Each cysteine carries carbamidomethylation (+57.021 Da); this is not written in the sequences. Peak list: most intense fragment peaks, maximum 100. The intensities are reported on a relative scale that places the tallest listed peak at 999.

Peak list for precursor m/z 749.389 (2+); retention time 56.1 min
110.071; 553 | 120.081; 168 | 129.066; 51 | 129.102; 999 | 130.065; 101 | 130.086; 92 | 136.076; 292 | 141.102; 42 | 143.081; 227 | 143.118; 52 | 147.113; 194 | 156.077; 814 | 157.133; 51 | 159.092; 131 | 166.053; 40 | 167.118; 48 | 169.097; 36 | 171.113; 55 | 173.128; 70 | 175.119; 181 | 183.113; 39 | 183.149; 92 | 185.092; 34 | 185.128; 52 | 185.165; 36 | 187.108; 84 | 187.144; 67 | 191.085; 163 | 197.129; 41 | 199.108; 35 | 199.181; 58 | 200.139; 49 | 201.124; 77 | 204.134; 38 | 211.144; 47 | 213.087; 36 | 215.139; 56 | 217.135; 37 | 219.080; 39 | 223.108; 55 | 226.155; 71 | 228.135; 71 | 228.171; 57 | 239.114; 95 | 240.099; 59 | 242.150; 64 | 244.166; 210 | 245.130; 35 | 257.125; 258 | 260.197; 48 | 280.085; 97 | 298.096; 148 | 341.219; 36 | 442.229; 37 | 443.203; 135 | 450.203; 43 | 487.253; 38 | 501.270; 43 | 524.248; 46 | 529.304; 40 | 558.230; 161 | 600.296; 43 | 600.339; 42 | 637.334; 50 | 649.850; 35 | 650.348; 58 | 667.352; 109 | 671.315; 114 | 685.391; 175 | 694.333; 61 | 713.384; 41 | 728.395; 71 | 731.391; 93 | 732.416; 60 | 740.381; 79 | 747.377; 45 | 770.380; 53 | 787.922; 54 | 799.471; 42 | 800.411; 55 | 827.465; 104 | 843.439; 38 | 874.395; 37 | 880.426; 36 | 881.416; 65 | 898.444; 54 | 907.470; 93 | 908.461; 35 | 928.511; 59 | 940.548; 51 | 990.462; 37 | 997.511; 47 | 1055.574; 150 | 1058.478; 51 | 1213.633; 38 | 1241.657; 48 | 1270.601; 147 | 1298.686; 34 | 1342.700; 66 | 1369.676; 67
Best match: KVGSEVQVIDWTH (prob. 0.99)
Modifications: none
Matched intensity: 37%
Bond coverage: 10 of 12
Measured neutral mass: 1496.763 Da
Order not fixed by the main ion series: G3-E5
Fragment assignments: 156.077 (y1+); 257.125 (y2+); 443.203 (y3+); 558.230 (y4+); 671.315 (y5+); 770.380 (y6+); 898.444 (y7+); 997.511 (y8+); 1270.601 (y11+); 1369.676 (y12+); 228.171 (b2+); 501.270 (b5+); 600.339 (b6+); 728.395 (b7+); 827.465 (b8+); 940.548 (b9+); 1055.574 (b10+); 1241.657 (b11+); 1342.700 (b12+); 239.114 (y2-H2O+); 880.426 (y7-H2O+); 881.416 (y7-NH3+); 211.144 (b2-NH3+); 799.471 (a8+); 740.381 (precursor-H2O++); 341.219 (QVI internal); 110.071 (immonium H); 159.092 (immonium W)

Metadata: Digestion: trypsin. Precursors were fragmented using HCD; instrument: Orbitrap Exploris 480.